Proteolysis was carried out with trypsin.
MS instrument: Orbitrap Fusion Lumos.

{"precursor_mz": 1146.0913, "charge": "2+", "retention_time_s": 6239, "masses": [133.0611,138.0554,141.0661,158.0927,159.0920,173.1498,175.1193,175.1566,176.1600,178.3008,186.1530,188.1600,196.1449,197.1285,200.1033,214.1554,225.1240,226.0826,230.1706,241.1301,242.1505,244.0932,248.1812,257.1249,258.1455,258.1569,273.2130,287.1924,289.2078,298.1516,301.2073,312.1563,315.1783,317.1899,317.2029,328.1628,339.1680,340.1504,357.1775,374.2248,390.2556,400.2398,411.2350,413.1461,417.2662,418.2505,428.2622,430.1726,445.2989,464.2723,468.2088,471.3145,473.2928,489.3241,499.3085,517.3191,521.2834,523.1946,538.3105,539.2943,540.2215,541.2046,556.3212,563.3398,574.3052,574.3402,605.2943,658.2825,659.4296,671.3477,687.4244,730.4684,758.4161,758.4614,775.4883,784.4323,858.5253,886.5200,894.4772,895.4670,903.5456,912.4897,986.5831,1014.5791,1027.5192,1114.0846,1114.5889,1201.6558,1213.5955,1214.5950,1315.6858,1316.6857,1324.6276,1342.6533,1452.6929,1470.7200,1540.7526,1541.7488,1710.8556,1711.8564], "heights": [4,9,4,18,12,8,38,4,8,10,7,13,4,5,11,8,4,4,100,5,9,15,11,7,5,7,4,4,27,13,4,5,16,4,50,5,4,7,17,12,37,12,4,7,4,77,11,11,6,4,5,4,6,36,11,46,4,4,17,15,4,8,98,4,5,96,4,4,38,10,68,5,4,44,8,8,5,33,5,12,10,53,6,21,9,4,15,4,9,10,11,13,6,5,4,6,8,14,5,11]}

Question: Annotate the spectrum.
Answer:
175.1193,y(1)
317.2029,b(1)
418.2505,b(2)
517.3191,b(3)
574.3402,b(4)
687.4244,b(5)
758.4614,b(6)
886.5200,b(7)
1014.5791,b(8)
1315.6858,b(10)
158.0927,y(1)-NH3
258.1569,y(2)-CH4SO
315.1783,y(3)-CH4SO
428.2622,y(4)-CH4SO
556.3212,y(5)-CH4SO
671.3477,y(6)-CH4SO
784.4323,y(7)-CH4SO
912.4897,y(8)-CH4SO
1027.5192,y(9)-CH4SO
1213.5955,y(10)-CH4SO
1540.7526,y(13)-CH4SO
1710.8556,y(15)-CH4SO
400.2398,b(2)-H2O
499.3085,b(3)-H2O
289.2078,a(1)
390.2556,a(2)
489.3241,a(3)
659.4296,a(5)
730.4684,a(6)
858.5253,a(7)
986.5831,a(8)
1114.0846,precursor-CH4SO(2+)
200.1033,AQ internal
214.1554,QL-CO internal
242.1505,QL internal
244.0932,DQ internal
257.1249,QQ internal
258.1455,TVG internal
328.1628,AQQ internal
357.1775,DQL internal
430.1726,QWD internal
159.0920,imm. W
230.1706,cleaved tag
1214.5950,y(10)-CH4SO iso1
1316.6857,b(10) iso1
1541.7488,y(13)-CH4SO iso1

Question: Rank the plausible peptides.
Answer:
  (tmt)-STVGLAQQWDQLDQLGM(ox)R, 98%

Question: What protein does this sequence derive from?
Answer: Spectrin alpha chain, non-erythrocytic 1 (Sptan1, P16546), residues 2286 to 2303.

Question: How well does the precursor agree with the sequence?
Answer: The error is +4.4 ppm, given a calculated m/z of 1146.0862.

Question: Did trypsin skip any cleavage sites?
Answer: It has none.

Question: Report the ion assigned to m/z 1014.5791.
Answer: The ion b(8) gives the peak at m/z 1014.5791; it corresponds to the first 8 residues (STVGLAQQ), charge 1+.